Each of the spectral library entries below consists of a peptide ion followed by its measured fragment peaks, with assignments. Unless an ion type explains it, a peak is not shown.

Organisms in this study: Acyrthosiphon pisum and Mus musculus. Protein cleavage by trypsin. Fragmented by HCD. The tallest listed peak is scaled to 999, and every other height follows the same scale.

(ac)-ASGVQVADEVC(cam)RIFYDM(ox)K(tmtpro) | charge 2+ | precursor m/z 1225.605
[120.081:149] (immonium F)
[136.076:141] (immonium Y)
[183.076:136] (b2-H2O)
[240.098:795] (b3-H2O)
[258.109:704] (b3)
[305.215:418] (whole tag)
[329.182:264] (a4)
[357.177:999] (b4)
[372.188:140] (int(SGVQ))
[451.320:623] (y1)
[485.236:199] (b5)
[534.357:971] (y2-CH4SO)
[584.304:287] (b6)
[598.356:421] (y2)
[649.385:294] (y3-CH4SO)
[713.383:151] (y3)
[808.926:393] (y10-CH4SO²⁺)
[809.427:766] (y10-CH4SO²⁺ iso1)
[812.448:220] (y4-CH4SO)
[840.925:166] (y10²⁺)
[876.446:118] (y4)
[959.517:224] (y5-CH4SO)
[1072.602:105] (y6-CH4SO)
[1193.607:496] (parent-CH4SO²⁺)
[1217.101:180] (parent-NH3²⁺)
[1314.610:166] (b12)
[1315.615:168] (b12 iso1)
Confidence: confident, 99%

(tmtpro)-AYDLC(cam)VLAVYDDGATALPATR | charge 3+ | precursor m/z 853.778
[136.076:690] (immonium Y)
[173.092:96] (int(AT))
[175.119:402] (y1)
[185.129:83] (int(LA))
[305.215:181] (whole tag)
[376.252:152] (b1)
[427.230:214] (y4-NH3)
[444.257:930] (y4)
[539.316:122] (b2)
[557.342:258] (y5)
[611.351:102] (y6-NH3)
[628.379:247] (y6)
[654.343:788] (b3)
[729.426:381] (y7)
[767.427:791] (b4)
[800.464:173] (y8)
[857.485:543] (y9)
[899.463:114] (a5)
[927.458:999] (b5)
[972.512:388] (y10)
[1026.526:714] (b6)
[1087.540:437] (y11)
[1139.612:230] (b7)
[1210.649:231] (b8)
[1250.603:634] (y12)
[1309.719:95] (b9)
[1349.671:228] (y13)
[1420.709:147] (y14)
[1421.711:157] (y14 iso1)
Confidence: confident, 99%

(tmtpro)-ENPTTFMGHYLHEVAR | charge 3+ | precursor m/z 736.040
[110.071:999] (immonium H)
[120.081:445] (immonium F)
[136.076:202] (immonium Y)
[175.119:249] (y1)
[305.215:360] (whole tag)
[548.301:477] (b2)
[611.326:275] (y5)
[724.410:351] (y6)
[829.437:180] (b5-H2O)
[847.448:142] (b5)
[887.475:460] (y7)
[1024.535:140] (y8)
[1081.555:405] (y9)
[1182.579:178] (b8)
[1359.663:149] (y11)
Confidence: confident, 99%

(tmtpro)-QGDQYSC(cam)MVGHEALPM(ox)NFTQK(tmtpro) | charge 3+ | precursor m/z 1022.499
[110.071:522] (immonium H)
[136.076:110] (immonium Y)
[167.093:95] (int(GH-CO))
[195.088:74] (int(GH))
[245.096:50] (int(PM(ox)))
[267.109:54] (int(HE))
[305.214:125] (whole tag)
[324.130:97] (int(GHE))
[338.146:49] (int(HEA))
[395.168:126] (int(GHEA))
[433.273:139] (b1)
[451.320:324] (y1)
[561.317:50] (y7-CH4SO²⁺)
[562.352:49] (y2-NH3)
[579.379:211] (y2)
[593.317:101] (y7²⁺)
[605.322:254] (b3)
[680.426:304] (y3)
[733.380:226] (b4)
[784.351:371] (b11²⁺)
[827.495:152] (y4)
[848.872:999] (b12²⁺)
[884.391:913] (b13²⁺)
[896.443:181] (b5)
[940.932:297] (b14²⁺)
[941.534:217] (y5)
[983.476:140] (b6)
[1001.165:91] (parent-CH4SO³⁺)
[1024.576:74] (y6-CH4SO)
[1121.628:945] (y7-CH4SO)
[1143.507:199] (b7)
[1185.626:452] (y7)
[1234.713:81] (y8-CH4SO)
[1246.553:65] (a8)
[1274.547:272] (b8)
[1298.709:53] (y8)
[1305.751:87] (y9-CH4SO)
[1345.617:49] (a9)
[1373.615:384] (b9)
[1430.636:393] (b10)
[1696.739:65] (b12)
[1767.775:60] (b13)
[1880.860:59] (b14)
Confidence: confident, 99%